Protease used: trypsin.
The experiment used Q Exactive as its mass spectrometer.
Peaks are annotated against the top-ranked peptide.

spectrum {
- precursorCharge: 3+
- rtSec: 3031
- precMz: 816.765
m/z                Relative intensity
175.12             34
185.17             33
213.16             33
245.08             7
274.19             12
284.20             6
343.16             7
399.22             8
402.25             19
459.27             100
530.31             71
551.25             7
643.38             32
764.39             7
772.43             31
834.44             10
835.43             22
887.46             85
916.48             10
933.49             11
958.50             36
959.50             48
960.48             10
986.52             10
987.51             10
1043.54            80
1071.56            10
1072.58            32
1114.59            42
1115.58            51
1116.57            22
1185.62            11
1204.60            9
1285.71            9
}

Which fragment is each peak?
y1 (175.12), a2 (185.17), b2 (213.16), internal DE (245.08), y2 (274.19), b3 (284.20), internal AGVD (343.16), y3 (402.25), y4 (459.27), y5 (530.31), y6 (643.38), y7 (772.43), b8 (834.44), y8 (887.46), b9-NH3 (916.48), b9 (933.49), y9 (986.52), y10 (1043.54), y11 (1114.59)

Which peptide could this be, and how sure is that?
1) LVASTYQAVSGSGLAGVDELAGQVR (99%)

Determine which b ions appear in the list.
b2, b3, b8 and b9.

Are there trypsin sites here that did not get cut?
No missed sites.